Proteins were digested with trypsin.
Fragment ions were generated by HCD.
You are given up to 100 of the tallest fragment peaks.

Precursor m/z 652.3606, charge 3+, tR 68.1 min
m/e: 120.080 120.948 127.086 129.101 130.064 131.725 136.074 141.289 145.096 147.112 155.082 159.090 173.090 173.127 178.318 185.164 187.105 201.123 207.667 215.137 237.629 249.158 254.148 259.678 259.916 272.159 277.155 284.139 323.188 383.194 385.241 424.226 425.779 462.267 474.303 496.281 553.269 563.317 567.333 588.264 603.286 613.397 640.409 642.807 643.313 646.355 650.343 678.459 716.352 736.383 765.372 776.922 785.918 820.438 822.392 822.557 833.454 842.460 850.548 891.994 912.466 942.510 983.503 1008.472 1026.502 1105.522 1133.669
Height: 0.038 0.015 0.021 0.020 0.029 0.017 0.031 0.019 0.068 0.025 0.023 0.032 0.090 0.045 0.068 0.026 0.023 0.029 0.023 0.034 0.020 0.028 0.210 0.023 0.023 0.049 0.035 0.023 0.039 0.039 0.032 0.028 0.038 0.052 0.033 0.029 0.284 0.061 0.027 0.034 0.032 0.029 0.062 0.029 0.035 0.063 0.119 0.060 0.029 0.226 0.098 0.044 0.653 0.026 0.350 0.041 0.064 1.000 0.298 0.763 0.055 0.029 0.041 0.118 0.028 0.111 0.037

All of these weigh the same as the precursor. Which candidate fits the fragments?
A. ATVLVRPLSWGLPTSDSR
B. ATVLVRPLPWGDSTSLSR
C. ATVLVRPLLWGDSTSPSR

B - ATVLVRPLPWGDSTSLSR. Matched b and y ions by option: 13 for A, 22 for B and 13 for C.

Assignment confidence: secure, 99%
Matched peaks: 145.096 is a2; 155.082 is b2-H2O; 159.090 is W immonium; 173.090 is b2; 173.127 is int. TV-CO; 201.123 is int. TV; 254.148 is b3-H2O; 272.159 is b3; 284.139 is int. PW; 383.194 is y7++; 385.241 is b4; 425.779 is b8++; 462.267 is y4; 474.303 is b9++; 553.269 is y10++; 563.317 is y5; 640.409 is b6; 646.355 is precursor-H2O+++; 650.343 is y6; 736.383 is y13++; 765.372 is y7; 776.922 is y14-H2O++; 785.918 is y14++; 822.392 is y8; 822.557 is a8; 833.454 is y15-H2O++; 842.460 is y15++; 850.548 is b8; 891.994 is y16++; 942.510 is y17++; 1008.472 is y9; 1105.522 is y10; 1133.669 is b10